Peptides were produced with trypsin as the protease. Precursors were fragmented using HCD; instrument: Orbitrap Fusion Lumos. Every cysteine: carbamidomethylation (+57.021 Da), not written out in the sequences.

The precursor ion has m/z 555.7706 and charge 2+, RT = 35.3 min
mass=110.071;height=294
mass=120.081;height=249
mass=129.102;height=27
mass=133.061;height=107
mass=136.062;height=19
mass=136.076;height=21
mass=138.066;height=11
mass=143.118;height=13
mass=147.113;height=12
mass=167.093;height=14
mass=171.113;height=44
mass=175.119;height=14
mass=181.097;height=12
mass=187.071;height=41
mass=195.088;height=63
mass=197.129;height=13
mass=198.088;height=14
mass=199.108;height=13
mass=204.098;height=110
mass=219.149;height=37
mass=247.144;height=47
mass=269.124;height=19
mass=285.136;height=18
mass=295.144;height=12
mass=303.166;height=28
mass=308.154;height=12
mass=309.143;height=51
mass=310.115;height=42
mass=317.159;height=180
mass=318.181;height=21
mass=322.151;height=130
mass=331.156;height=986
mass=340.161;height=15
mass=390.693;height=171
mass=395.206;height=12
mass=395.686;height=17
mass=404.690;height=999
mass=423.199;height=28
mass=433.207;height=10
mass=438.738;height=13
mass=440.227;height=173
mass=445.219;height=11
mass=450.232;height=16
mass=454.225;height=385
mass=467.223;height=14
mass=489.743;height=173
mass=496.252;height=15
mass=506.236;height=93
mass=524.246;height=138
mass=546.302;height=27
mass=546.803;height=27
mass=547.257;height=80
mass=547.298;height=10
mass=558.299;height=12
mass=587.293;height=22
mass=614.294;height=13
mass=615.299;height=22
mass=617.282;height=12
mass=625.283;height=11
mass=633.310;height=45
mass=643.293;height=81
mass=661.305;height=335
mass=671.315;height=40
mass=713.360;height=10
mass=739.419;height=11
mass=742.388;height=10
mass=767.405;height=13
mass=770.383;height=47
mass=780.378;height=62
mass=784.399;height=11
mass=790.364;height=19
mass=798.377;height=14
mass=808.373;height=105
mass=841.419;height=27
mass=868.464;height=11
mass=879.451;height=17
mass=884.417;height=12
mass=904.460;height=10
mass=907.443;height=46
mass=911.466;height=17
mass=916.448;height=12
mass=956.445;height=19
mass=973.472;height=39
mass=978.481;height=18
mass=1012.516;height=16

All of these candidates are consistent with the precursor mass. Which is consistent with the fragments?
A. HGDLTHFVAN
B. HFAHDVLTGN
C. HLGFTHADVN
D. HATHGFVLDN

HGDLTHFVAN, option A.

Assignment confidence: 0.99
Interpreted peaks: 133.061 y(1) | 204.098 y(2) | 303.166 y(3) | 450.232 y(4) | 587.293 y(5) | 916.448 y(8) | 973.472 y(9) | 195.088 b(2) | 310.115 b(3) | 423.199 b(4) | 524.246 b(5) | 661.305 b(6) | 331.156 b(6)^2 | 808.373 b(7) | 404.690 b(7)^2 | 907.443 b(8) | 454.225 b(8)^2 | 978.481 b(9) | 489.743 b(9)^2 | 187.071 y(2)-17 | 433.207 y(4)-17 | 671.315 y(6)-17 | 784.399 y(7)-17 | 956.445 y(9)-17 | 506.236 b(5)-18 | 643.293 b(6)-18 | 322.151 b(6)-18^2 | 790.364 b(7)-18 | 395.686 b(7)-18^2 | 445.219 b(8)-18^2 | 167.093 a(2) | 395.206 a(4) | 496.252 a(5) | 633.310 a(6) | 780.378 a(7) | 879.451 a(8) | 547.257 parent-17^2 | 143.118 int. VA-28 | 171.113 int. VA | 219.149 int. FV-28 | 247.144 int. FV | 285.136 int. HF | 318.181 int. FVA | 467.223 int. DLTH | 110.071 imm H | 120.081 imm F